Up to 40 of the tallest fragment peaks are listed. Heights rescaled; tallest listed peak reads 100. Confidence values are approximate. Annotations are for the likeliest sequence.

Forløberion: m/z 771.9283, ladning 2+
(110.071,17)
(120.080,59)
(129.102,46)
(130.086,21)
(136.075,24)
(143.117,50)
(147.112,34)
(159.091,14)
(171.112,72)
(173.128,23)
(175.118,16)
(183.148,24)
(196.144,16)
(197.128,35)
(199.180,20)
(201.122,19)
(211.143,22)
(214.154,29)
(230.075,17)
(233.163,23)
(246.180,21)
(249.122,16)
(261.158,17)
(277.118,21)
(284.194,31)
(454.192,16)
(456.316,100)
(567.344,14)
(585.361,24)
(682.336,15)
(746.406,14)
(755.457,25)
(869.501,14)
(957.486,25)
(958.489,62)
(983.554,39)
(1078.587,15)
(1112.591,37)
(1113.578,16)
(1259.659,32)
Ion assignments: y1 147.112; y2 246.180; y4 456.316; y5 585.361; y7 755.457; y8 869.501; y9 983.554; y10 1112.591; y11 1259.659; b2 171.112; b3 284.194; b9 958.489; y1-H2O 129.102; y1-NH3 130.086; y5-H2O 567.344; a2 143.117; internal PL-CO 183.148; internal PL 211.143; internal IF-CO 233.163; internal FE-CO 249.122; internal IF 261.158; internal FE 277.118; imm F 120.080
Best candidate: AVIFENNGIEPLVK, probability 0.99
Elemental formula: C71H115N17O21
Matched intensity: 71%
Backbone bonds with an ion: 10 of 13
Source protein: Armadillo repeat-containing protein 3 (MEDL_57363, A0A8S3UNT4)
Organism: Mytilus edulis
Observed mass: 1541.842 Da
Order not fixed by the main ion series: A1-V2, G8-I9, P11-L12

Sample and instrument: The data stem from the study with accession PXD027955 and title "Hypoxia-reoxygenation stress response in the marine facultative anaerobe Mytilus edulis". Sample source (organism): Mytilus edulis. Digested with trypsin. MS used: Q Exactive.